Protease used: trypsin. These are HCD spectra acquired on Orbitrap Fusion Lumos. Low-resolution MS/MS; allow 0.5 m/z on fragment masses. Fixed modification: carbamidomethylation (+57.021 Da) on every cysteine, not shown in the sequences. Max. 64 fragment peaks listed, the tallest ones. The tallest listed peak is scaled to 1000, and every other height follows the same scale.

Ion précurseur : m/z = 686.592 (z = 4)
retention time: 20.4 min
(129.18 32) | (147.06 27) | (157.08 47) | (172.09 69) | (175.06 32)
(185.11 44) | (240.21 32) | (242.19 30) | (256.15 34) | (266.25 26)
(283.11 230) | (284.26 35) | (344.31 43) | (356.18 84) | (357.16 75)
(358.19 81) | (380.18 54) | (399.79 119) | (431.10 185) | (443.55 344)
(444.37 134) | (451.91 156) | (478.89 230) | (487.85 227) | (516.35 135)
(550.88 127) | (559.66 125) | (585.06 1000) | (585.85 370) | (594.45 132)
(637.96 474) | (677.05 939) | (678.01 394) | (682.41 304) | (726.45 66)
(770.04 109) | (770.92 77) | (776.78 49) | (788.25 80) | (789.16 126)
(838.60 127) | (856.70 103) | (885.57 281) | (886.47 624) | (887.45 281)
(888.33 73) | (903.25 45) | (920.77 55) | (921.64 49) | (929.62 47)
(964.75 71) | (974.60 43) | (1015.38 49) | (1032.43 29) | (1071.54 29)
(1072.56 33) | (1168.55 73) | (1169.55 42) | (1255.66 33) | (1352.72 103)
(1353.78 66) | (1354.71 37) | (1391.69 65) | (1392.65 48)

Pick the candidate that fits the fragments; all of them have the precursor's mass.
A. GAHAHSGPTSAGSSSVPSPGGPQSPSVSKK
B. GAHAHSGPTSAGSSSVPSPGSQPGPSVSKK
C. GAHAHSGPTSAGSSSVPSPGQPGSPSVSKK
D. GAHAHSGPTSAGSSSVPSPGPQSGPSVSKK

C
b and y ions that find a matching peak: 28 for A, 28 for B, 31 for C and 28 for D.

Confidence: 99%
Peak labels: y1 = 147.06, b3 = 266.25, y3-H2O = 344.31, b8^2 = 358.19, b9-H2O^2 = 399.79, b11^2 = 487.85, b12^2 = 516.35, b13-H2O^2 = 550.88, b13^2 = 559.66, y12^2 = 585.06, b14-H2O^2 = 594.45, b15-H2O^2 = 637.96, y14^2 or y22^3 = 677.05, parent-H2O^4 = 682.41, y15^2 = 726.45, y16^2 = 770.04, b20-H2O^2 or y18^2 = 856.70, y19^2 = 885.57, y9 = 886.47, y9+i = 887.45, b10 = 903.25, b21^2 = 929.62, y21^2 = 964.75, b11 = 974.60, y11 = 1071.54, y12 = 1168.55, y12+i = 1169.55, y13 = 1255.66, y14 = 1352.72, y14+i = 1353.78, b16 = 1391.69, b16+i = 1392.65